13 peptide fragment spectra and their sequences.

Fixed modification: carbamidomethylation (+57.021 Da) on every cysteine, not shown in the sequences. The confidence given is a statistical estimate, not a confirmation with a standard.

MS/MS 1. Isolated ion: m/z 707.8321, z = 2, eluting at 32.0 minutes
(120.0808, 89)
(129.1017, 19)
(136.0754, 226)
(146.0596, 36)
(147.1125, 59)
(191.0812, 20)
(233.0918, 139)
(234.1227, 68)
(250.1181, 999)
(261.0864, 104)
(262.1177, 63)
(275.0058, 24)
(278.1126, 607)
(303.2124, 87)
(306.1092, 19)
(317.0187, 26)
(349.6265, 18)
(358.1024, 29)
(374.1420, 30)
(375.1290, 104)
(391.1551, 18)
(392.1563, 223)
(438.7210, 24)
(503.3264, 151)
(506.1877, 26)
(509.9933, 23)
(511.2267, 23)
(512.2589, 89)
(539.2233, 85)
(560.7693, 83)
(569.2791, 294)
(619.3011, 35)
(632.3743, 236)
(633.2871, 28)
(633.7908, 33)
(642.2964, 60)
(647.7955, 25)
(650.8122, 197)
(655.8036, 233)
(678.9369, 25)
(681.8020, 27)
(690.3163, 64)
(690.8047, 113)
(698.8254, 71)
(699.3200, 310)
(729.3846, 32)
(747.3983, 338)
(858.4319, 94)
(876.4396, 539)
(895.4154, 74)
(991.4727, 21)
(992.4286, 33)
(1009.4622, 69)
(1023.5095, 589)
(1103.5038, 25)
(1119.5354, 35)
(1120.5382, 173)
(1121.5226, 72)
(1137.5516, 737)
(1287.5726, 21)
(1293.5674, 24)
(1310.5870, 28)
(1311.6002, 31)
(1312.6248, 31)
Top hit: NYNFEDETVRK
Confidence in the match: very high, 99%
Lower-ranked matches: none close
Matched peaks:
120.0808 → Imm-F
129.1017 → y1-H2O
136.0754 → Imm-Y
147.1125 → y1
234.1227 → internal NF-CO
250.1181 → a2
261.0864 → b2-NH3
262.1177 → internal NF
278.1126 → b2
303.2124 → y2
374.1420 → b3-H2O
375.1290 → b3-NH3
392.1563 → b3
438.7210 → y7²⁺
503.3264 → y4
506.1877 → internal NFED
511.2267 → a4
512.2589 → y8²⁺
539.2233 → b4
560.7693 → y9-NH3²⁺
569.2791 → y9²⁺
632.3743 → y5
642.2964 → y10-NH3²⁺
650.8122 → y10²⁺
698.8254 → precursor-H2O²⁺
699.3200 → precursor-NH3²⁺
729.3846 → y6-H2O
747.3983 → y6
858.4319 → y7-H2O
876.4396 → y7
1023.5095 → y8
1119.5354 → y9-H2O
1137.5516 → y9

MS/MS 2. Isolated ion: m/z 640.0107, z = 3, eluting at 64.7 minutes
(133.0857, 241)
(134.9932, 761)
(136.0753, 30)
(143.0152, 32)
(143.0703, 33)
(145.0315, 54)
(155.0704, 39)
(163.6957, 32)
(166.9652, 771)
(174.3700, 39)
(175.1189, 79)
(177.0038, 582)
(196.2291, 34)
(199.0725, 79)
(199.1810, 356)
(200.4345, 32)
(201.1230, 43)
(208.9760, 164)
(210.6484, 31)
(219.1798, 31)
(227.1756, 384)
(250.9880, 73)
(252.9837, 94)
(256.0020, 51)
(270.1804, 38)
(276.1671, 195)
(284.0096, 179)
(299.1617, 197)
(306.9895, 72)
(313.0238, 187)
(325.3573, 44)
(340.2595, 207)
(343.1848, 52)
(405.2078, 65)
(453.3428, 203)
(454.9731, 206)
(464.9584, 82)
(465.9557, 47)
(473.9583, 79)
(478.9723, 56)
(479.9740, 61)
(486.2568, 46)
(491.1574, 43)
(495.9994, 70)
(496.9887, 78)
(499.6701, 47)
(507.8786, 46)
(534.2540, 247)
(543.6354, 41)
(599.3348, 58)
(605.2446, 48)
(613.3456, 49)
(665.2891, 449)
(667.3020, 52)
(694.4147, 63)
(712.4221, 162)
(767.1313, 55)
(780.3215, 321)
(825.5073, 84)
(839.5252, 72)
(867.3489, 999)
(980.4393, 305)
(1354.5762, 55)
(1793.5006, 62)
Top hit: ILLIITDGVISDMEETR
Confidence in the match: very high, 99%
Lower-ranked matches: none close
Matched peaks:
175.1189 → y1
199.1810 → a2
201.1230 → internal IS
227.1756 → b2
270.1804 → internal GVI
276.1671 → y2
340.2595 → b3
405.2078 → y3
453.3428 → b4
534.2540 → y4
665.2891 → y5
780.3215 → y6
839.5252 → b8
867.3489 → y7
980.4393 → y8

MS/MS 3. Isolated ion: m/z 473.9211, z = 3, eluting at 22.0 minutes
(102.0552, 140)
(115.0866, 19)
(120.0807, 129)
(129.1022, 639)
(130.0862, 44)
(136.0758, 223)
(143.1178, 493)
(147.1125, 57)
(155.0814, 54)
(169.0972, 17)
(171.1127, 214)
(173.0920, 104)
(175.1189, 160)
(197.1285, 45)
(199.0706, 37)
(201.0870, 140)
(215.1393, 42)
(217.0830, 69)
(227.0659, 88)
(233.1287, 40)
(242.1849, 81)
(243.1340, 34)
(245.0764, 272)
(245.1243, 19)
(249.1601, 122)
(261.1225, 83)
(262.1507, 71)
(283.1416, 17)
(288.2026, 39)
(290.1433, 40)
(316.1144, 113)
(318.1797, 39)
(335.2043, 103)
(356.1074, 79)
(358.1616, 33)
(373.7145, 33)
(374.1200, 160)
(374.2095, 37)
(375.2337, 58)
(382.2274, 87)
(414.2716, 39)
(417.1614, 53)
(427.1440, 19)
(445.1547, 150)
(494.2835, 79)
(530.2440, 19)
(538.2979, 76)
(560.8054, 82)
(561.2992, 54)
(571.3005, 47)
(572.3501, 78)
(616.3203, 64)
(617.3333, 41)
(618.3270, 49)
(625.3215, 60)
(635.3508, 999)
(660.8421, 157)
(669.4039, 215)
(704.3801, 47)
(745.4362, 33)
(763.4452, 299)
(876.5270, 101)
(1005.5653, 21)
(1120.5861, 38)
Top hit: VAEDEIKPYISR
Confidence in the match: very high, 99%
Lower-ranked matches: none close
Matched peaks:
102.0552 → Imm-E
136.0758 → Imm-Y
143.1178 → a2
171.1127 → b2
173.0920 → internal AE-CO
175.1189 → y1
201.0870 → internal AE
215.1393 → internal EI-CO
217.0830 → internal ED-CO
227.0659 → internal ED-H2O
233.1287 → internal PY-CO
242.1849 → internal IK
243.1340 → internal EI
245.0764 → internal ED
245.1243 → y2-NH3
261.1225 → internal PY
262.1507 → y2
316.1144 → internal AED
318.1797 → y5²⁺
356.1074 → internal EDE-H2O
358.1616 → internal DEI
373.7145 → y6-NH3²⁺
374.1200 → internal EDE
374.2095 → internal PYI
375.2337 → y3
382.2274 → y6²⁺
445.1547 → internal AEDE
494.2835 → y8-H2O²⁺
538.2979 → y4
560.8054 → y9²⁺
571.3005 → b10-NH3²⁺
616.3203 → y10-H2O²⁺
617.3333 → y5-H2O
618.3270 → y5-NH3
625.3215 → y10²⁺
635.3508 → y5
660.8421 → y11²⁺
745.4362 → y6-H2O
763.4452 → y6
876.5270 → y7
1005.5653 → y8
1120.5861 → y9

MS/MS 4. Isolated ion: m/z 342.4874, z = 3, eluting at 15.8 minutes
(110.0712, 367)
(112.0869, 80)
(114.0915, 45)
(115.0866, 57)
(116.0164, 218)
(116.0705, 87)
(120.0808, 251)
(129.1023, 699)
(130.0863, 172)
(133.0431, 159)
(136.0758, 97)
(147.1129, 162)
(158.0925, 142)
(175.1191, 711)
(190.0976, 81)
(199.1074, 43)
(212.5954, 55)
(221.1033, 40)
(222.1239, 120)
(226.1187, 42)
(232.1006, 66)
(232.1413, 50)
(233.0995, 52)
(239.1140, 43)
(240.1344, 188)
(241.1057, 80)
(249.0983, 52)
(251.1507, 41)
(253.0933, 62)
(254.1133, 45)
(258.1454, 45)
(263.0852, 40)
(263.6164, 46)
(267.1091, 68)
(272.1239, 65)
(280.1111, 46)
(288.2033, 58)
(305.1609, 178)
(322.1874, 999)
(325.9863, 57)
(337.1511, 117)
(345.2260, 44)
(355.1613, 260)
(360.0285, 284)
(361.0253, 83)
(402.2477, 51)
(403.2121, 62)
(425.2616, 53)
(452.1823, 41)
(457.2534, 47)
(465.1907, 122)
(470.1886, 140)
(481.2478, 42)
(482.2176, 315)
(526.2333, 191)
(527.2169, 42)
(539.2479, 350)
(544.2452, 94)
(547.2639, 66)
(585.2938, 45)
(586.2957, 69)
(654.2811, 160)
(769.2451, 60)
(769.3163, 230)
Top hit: QKDN(deam)GCFR
Confidence in the match: high, 85%
Lower-ranked matches: Q(deam)KDNGCFR, very low, 15%
Too few site-determining ions to place the modification firmly.
Matched peaks for the first candidate:
112.0869 → Imm-R-NH3
120.0808 → b2-H2O²⁺
133.0431 → Imm-C(cam)
158.0925 → y1-NH3
175.1191 → y1
233.0995 → y3-NH3²⁺
240.1344 → b2-NH3
263.6164 → b5-H2O²⁺
305.1609 → y2-NH3
322.1874 → y2
355.1613 → b3-NH3
465.1907 → y3-NH3
470.1886 → b4-NH3
482.2176 → y3
527.2169 → b5-NH3

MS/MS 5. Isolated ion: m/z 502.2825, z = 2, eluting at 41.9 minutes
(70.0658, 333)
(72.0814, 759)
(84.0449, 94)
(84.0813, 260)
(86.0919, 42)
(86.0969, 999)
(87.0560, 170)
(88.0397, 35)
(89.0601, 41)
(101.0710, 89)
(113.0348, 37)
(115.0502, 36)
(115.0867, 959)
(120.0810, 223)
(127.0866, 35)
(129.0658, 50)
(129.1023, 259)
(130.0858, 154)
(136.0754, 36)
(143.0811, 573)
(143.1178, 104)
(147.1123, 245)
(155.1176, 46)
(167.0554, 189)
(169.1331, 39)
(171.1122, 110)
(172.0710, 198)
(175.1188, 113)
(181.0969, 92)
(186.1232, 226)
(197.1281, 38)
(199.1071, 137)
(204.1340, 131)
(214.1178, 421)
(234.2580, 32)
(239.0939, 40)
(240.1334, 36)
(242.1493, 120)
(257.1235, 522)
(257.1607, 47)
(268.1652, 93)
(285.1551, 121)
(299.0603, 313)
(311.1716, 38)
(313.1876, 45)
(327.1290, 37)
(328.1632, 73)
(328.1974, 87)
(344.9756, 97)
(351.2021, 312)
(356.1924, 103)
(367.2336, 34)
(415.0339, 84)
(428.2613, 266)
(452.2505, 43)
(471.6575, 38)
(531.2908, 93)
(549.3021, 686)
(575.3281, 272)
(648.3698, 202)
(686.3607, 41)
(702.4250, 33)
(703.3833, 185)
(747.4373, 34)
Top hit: (carb)-VNVVPTFGK
Confidence in the match: very high, 99%
Lower-ranked matches: none close
Matched peaks:
70.0658 → Imm-P
72.0814 → Imm-V
84.0813 → Imm-K-NH3
87.0560 → Imm-N
115.0867 → a1
120.0810 → Imm-F
129.1023 → y1-H2O
130.0858 → y1-NH3
143.0811 → b1
147.1123 → y1
169.1331 → internal VP-CO
171.1122 → internal PT-CO
181.0969 → internal PT-H2O
186.1232 → y2-H2O
197.1281 → internal VP
199.1071 → internal PT
204.1340 → y2
214.1178 → internal NV
257.1235 → b2
313.1876 → internal NVV
328.1974 → a3
351.2021 → y3
356.1924 → b3
452.2505 → y4
531.2908 → y5-H2O
549.3021 → y5
648.3698 → y6
747.4373 → y7

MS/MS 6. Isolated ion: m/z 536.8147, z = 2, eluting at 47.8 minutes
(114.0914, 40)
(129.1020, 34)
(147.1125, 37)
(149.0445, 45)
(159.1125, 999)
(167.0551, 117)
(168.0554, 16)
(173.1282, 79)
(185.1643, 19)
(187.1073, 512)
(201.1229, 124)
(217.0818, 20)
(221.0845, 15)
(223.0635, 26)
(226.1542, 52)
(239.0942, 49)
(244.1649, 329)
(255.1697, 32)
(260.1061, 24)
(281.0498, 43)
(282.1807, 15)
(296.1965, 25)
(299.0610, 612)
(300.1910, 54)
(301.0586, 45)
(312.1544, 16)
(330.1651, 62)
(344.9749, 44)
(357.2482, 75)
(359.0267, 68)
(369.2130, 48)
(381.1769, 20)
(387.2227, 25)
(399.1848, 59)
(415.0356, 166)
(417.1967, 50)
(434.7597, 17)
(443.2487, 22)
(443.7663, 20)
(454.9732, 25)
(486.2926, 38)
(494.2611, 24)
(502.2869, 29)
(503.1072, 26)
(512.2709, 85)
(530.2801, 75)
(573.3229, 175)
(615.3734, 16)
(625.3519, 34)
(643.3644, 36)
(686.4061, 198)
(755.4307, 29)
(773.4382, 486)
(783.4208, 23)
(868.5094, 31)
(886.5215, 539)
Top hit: SVLSLSELPK
Confidence in the match: very high, 99%
Lower-ranked matches: none close
Matched peaks:
129.1020 → y1-H2O
147.1125 → y1
159.1125 → a2
173.1282 → internal LS-CO
187.1073 → b2
201.1229 → internal LS
217.0818 → internal SE
226.1542 → y2-H2O
244.1649 → y2
282.1807 → b3-H2O
300.1910 → b3
312.1544 → internal LSE-H2O
330.1651 → internal LSE
357.2482 → y3
369.2130 → b4-H2O
387.2227 → b4
417.1967 → internal SLSE
434.7597 → y8-H2O²⁺
443.2487 → internal LSEL
443.7663 → y8²⁺
486.2926 → y4
573.3229 → y5
686.4061 → y6
755.4307 → y7-H2O
773.4382 → y7
868.5094 → y8-H2O
886.5215 → y8

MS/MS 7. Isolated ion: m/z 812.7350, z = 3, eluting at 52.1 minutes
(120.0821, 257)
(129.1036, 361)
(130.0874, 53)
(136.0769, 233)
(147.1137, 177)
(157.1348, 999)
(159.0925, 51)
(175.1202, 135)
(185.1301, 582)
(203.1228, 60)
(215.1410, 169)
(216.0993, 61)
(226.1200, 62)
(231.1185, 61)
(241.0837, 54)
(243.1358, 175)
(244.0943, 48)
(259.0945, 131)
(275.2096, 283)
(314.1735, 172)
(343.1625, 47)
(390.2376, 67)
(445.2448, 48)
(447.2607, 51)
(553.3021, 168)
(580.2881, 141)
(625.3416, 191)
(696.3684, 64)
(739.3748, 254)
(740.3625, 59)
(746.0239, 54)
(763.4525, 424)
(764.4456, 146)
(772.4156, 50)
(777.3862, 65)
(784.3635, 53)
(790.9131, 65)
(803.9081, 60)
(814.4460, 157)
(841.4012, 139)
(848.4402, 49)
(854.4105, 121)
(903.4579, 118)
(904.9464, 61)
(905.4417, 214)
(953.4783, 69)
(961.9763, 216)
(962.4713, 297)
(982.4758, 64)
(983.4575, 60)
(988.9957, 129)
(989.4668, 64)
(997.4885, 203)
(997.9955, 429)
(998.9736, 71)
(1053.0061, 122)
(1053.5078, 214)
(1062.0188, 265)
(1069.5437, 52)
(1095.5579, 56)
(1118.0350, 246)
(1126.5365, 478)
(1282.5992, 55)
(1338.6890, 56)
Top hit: ALEEANNDLENKIQDWYDKK
Confidence in the match: very high, 99%
Lower-ranked matches: none close
Matched peaks:
129.1036 → y1-H2O
130.0874 → y1-NH3
136.0769 → Imm-Y
147.1137 → y1
157.1348 → a2
159.0925 → Imm-W
185.1301 → b2
215.1410 → internal LE-CO
216.0993 → internal EN-CO
241.0837 → internal EE-H2O
243.1358 → internal LE
244.0943 → internal EN
259.0945 → internal EE
275.2096 → y2
314.1735 → b3
343.1625 → internal NDL
390.2376 → y3
553.3021 → y4
739.3748 → y5
854.4105 → y6
904.9464 → y14²⁺
961.9763 → y15²⁺
962.4713 → y15²⁺ M+1
982.4758 → y7
997.4885 → y16²⁺
997.9955 → y16²⁺ M+1
1053.0061 → y17-H2O²⁺
1053.5078 → y17-NH3²⁺
1062.0188 → y17²⁺
1095.5579 → y8
1126.5365 → y18²⁺

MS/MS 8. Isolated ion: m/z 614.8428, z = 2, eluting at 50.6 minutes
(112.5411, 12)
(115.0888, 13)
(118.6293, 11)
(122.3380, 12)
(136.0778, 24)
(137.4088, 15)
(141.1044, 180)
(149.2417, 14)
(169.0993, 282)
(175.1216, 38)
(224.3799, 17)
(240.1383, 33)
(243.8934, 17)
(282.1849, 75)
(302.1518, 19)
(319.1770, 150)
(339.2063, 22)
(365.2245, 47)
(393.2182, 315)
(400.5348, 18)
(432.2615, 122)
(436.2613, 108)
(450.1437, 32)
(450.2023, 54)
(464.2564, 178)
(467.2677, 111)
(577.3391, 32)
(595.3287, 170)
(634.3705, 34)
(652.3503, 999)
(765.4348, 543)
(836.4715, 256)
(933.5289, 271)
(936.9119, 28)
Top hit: (pyro)-QLAPALGYLGSR
Confidence in the match: very high, 99%
Lower-ranked matches: none close
Matched peaks:
136.0778 → Imm-Y
141.1044 → internal AP-CO
169.0993 → internal AP
175.1216 → y1
240.1383 → internal APA
282.1849 → internal LAP
302.1518 → y3-NH3
319.1770 → y3
339.2063 → internal PALG
365.2245 → a4
393.2182 → b4
432.2615 → y4
436.2613 → a5
464.2564 → b5
467.2677 → y9²⁺
577.3391 → b6
595.3287 → y5
634.3705 → b7
652.3503 → y6
765.4348 → y7
836.4715 → y8
933.5289 → y9

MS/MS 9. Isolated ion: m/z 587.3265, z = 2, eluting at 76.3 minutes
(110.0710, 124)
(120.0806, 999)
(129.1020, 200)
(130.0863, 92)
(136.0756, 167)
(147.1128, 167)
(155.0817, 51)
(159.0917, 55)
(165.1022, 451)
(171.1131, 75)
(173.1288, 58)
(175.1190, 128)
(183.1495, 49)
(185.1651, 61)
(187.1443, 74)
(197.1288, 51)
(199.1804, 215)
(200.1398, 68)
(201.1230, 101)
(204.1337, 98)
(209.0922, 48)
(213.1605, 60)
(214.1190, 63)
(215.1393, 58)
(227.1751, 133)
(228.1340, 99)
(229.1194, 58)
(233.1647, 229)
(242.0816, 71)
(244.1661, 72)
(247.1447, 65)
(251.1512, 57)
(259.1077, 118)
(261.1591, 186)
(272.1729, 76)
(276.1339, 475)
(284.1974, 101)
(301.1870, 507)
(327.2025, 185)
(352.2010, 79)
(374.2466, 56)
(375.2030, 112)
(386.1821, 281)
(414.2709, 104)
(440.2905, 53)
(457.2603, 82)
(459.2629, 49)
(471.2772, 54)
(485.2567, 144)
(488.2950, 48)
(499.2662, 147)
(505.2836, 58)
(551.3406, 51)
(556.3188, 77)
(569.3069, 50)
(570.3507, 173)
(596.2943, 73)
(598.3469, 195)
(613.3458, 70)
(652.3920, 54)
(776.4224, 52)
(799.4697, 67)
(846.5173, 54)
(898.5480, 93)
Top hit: FQVFTHLPGK
Confidence in the match: very high, 99%
Lower-ranked matches: none close
Matched peaks:
110.0710 → Imm-H
120.0806 → Imm-F
129.1020 → y1-H2O
130.0863 → y1-NH3
147.1128 → y1
204.1337 → y2
259.1077 → b2-NH3
276.1339 → b2
301.1870 → y3
352.2010 → internal THL
375.2030 → b3
386.1821 → internal FTH
414.2709 → y4
499.2662 → internal FTHL

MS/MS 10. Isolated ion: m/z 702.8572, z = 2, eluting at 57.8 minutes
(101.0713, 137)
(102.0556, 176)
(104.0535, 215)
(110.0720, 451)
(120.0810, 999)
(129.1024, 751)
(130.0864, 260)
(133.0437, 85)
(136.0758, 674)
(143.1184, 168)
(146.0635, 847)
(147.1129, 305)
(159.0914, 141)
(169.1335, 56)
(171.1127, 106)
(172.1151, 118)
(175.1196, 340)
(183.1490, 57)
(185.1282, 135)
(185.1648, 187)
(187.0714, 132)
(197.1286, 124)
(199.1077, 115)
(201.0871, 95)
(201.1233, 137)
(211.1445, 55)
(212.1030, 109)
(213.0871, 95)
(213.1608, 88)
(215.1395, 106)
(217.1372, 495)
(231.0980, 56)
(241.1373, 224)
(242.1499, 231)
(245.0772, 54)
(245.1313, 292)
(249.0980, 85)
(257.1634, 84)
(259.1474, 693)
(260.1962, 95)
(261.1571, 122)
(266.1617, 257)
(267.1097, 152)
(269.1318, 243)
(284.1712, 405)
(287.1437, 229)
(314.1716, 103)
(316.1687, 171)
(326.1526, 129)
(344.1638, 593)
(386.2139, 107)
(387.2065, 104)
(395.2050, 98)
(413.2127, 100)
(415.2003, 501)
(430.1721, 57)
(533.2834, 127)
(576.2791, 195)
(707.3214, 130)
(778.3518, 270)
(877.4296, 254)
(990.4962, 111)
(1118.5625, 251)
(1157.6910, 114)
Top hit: (ac)-MLGALVAMYEHK
Confidence in the match: very high, 99%
Lower-ranked matches: none close
Matched peaks:
102.0556 → Imm-E
104.0535 → Imm-M
110.0720 → Imm-H
129.1024 → y1-H2O
130.0864 → y1-NH3
136.0758 → Imm-Y
143.1184 → internal LG-CO
146.0635 → a1
147.1129 → y1
171.1127 → internal LG
185.1282 → internal AL
185.1648 → internal LV-CO
213.1608 → internal LV
242.1499 → internal LGA
249.0980 → internal EH-H2O
259.1474 → a2
266.1617 → y2-H2O
267.1097 → internal EH
269.1318 → b2-H2O
284.1712 → y2
287.1437 → b2
316.1687 → a3
326.1526 → b3-H2O
344.1638 → b3
387.2065 → a4
395.2050 → y3-H2O
413.2127 → y3
415.2003 → b4
430.1721 → internal YEH
576.2791 → y4
707.3214 → y5
778.3518 → y6
877.4296 → y7
990.4962 → y8
1118.5625 → y10

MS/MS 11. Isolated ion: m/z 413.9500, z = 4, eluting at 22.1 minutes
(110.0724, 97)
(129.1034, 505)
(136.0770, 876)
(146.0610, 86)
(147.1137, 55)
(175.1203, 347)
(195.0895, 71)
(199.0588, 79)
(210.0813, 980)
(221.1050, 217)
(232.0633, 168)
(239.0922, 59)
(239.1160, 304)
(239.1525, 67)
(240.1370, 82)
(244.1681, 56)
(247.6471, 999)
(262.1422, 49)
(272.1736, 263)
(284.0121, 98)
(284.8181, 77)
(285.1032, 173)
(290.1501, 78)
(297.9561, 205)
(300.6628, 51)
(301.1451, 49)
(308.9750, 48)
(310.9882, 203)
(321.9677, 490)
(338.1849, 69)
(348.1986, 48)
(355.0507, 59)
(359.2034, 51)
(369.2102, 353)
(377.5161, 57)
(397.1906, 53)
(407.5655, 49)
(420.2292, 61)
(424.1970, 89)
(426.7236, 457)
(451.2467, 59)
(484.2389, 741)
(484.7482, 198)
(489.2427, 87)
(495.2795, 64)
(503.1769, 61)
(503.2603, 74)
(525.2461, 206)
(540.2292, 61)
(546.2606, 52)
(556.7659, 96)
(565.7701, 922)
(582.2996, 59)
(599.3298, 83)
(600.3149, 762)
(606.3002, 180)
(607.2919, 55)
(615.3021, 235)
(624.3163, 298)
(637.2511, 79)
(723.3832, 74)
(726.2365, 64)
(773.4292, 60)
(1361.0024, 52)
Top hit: HTGQVYDDKDYRR
Confidence in the match: high, 90%
Lower-ranked matches: none close
Matched peaks:
110.0724 → Imm-H
136.0770 → Imm-Y
175.1203 → y1
221.1050 → b2-H2O
239.1160 → b2
247.6471 → y3²⁺
284.8181 → y6³⁺
369.2102 → y5²⁺
377.5161 → y8³⁺
424.1970 → b4
426.7236 → y6²⁺
484.2389 → y7²⁺
556.7659 → y8-H2O²⁺
565.7701 → y8²⁺
606.3002 → y9-H2O²⁺
615.3021 → y9²⁺

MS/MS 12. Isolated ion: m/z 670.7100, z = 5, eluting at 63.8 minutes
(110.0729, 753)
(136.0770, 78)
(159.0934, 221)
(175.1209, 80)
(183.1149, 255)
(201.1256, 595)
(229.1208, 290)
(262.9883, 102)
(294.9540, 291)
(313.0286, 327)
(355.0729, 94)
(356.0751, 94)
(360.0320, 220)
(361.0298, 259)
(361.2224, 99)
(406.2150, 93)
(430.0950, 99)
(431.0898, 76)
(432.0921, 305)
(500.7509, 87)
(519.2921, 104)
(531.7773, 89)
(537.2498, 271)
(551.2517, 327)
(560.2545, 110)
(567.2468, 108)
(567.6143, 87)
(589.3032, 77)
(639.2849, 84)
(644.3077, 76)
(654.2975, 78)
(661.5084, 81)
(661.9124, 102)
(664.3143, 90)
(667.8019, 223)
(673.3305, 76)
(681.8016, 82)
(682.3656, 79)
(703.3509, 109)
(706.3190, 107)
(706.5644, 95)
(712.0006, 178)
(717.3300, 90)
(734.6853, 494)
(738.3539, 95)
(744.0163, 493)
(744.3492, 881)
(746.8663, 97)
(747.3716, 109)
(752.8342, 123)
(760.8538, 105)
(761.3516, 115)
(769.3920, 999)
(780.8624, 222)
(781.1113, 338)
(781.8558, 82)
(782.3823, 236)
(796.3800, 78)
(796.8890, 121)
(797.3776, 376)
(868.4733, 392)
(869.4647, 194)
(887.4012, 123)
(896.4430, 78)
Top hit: (ac)-VLWHCHLCPSSTEHASASANGHVSYSAVSR
Confidence in the match: high, 90%
Lower-ranked matches: none close
Matched peaks:
110.0729 → Imm-H
136.0770 → Imm-Y
159.0934 → Imm-W
175.1209 → y1
361.2224 → y3
519.2921 → y5
531.7773 → y10²⁺
567.6143 → y17³⁺
639.2849 → internal PSSTEH
644.3077 → y19³⁺
673.3305 → y20³⁺
682.3656 → y6
703.3509 → y14²⁺
734.6853 → y22³⁺
738.3539 → b5
746.8663 → y15²⁺
747.3716 → y15²⁺ M+1
760.8538 → b12²⁺
761.3516 → b12²⁺ M+1
769.3920 → y7
782.3823 → y16²⁺
868.4733 → y8

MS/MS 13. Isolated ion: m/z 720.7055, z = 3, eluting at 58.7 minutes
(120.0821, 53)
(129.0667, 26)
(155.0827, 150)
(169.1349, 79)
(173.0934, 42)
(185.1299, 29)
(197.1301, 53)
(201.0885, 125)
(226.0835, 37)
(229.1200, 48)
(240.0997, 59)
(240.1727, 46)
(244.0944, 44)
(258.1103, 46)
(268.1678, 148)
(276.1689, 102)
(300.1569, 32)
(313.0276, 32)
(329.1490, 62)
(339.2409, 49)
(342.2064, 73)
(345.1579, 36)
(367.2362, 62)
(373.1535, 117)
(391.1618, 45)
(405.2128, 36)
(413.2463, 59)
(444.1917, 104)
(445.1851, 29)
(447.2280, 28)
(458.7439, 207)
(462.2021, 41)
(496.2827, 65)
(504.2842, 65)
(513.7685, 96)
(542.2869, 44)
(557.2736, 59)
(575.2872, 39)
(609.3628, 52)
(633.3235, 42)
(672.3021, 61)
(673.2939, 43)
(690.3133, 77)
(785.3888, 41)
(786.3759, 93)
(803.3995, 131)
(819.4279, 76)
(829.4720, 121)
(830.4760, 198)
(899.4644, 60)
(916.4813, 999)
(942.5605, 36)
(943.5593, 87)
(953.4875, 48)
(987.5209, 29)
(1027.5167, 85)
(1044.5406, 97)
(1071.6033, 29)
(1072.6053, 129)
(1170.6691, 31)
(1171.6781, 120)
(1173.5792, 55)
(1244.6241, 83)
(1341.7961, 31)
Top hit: ENFAIDLIAEQPVSEVETR
Confidence in the match: very high, 99%
Lower-ranked matches: none close
Matched peaks:
120.0821 → Imm-F
169.1349 → internal PV-CO
173.0934 → internal AE-CO
185.1299 → internal AI
197.1301 → internal PV
201.0885 → internal AE
226.0835 → b2-H2O
229.1200 → internal ID
240.0997 → internal EQ-H2O
244.0944 → b2
258.1103 → internal EQ
276.1689 → y2
300.1569 → internal AID
329.1490 → internal AEQ
342.2064 → internal IDL
373.1535 → b3-H2O
391.1618 → b3
405.2128 → y3
444.1917 → b4-H2O
447.2280 → internal FAID
458.7439 → y8²⁺
462.2021 → b4
504.2842 → y4
513.7685 → y9-H2O²⁺
557.2736 → b5-H2O
575.2872 → b5
633.3235 → y5
672.3021 → b6-H2O
673.2939 → b6-NH3
690.3133 → b6
785.3888 → b7-H2O
786.3759 → b7-NH3
803.3995 → b7
819.4279 → y7
899.4644 → b8-NH3
916.4813 → b8
987.5209 → b9
1027.5167 → y9-NH3
1044.5406 → y9
1173.5792 → y10
1244.6241 → b11

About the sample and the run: The sample under study is from Homo sapiens. The method of fragmentation was HCD.